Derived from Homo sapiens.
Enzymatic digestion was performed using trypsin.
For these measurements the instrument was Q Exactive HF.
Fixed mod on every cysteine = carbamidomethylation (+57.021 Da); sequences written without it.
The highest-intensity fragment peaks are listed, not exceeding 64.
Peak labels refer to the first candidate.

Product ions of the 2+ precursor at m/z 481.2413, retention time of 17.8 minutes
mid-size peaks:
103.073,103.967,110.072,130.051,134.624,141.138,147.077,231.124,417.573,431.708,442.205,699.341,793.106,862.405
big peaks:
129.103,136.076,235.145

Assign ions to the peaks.
110.07 (immonium H); 130.05 (y1-NH3); 136.08 (immonium Y); 147.08 (y1); 235.15 (a2); 431.71 (y7²⁺); 442.21 (y4); 699.34 (y6); 862.41 (y7)

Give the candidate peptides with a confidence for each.
VYEKHSAQ (confidence 0.99)

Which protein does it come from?
Fructose-1,6-bisphosphatase 1 (FBP1, P09467), residues 331 to 338.

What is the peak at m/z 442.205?
The m/z 442.205 peak is y4, meaning the last 4 residues (HSAQ), charge 1+.

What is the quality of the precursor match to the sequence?
We calculate m/z 481.2405, so the error is +1.6 ppm.

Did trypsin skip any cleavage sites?
Cleavage was missed after K4, for a total of 1.